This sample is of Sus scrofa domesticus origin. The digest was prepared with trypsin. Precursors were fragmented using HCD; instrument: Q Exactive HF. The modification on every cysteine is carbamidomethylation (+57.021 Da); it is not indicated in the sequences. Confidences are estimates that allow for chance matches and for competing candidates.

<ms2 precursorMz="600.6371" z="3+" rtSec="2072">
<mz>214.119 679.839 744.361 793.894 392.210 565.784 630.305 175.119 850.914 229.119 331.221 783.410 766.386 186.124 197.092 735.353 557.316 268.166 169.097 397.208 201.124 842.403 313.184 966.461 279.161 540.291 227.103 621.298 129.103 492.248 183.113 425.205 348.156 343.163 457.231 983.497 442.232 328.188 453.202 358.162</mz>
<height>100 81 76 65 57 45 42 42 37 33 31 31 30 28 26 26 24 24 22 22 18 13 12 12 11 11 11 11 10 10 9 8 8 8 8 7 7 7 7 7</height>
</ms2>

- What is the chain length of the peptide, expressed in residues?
  15 residues.

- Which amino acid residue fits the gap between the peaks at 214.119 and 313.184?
  Here the gap is 99.065, a match for valine (V) with its residue mass of 99.068.

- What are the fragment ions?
  175.119 y1 +R; 331.221 y2 +R; 557.316 y4 +PE; 279.161 y4^2; 783.410 y6 +PE; 392.210 y6^2; 983.497 y8 +AE; 492.248 y8^2; 565.784 y9^2 +F; 630.305 y10^2 +E; 679.839 y11^2 +V; 744.361 y12^2 +E; 793.894 y13^2 +V; 850.914 y14^2 +N; 214.119 b2 +VN; 313.184 b3 +V; 442.232 b4 +E; 540.291 y4-17; 766.386 y6-17; 966.461 y8-17; 621.298 y10-18^2; 735.353 y12-18^2; 842.403 y14-17^2; 197.092 b2-17; 425.205 b4-17; 186.124 a2; 201.124 internal VE-28; 227.103 internal EP; 229.119 internal VE; 328.188 internal VEV; 343.163 internal NVE; 348.156 internal EFA; 358.162 internal EVE; 453.202 internal EPEP; 457.231 internal VEVE

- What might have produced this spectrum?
  VNVEVEFAEPEPERR
Confidence: 0.99

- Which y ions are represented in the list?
  y1, y2, y4, y6, y8, y9, y10, y11, y12, y13 and y14.

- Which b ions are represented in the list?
  b2, b3 and b4.

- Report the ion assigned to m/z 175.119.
  That peak, m/z 175.119, is y1: the last residue (R), charge 1+.

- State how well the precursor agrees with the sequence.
  Expected m/z 600.6356; deviation +2.5 ppm.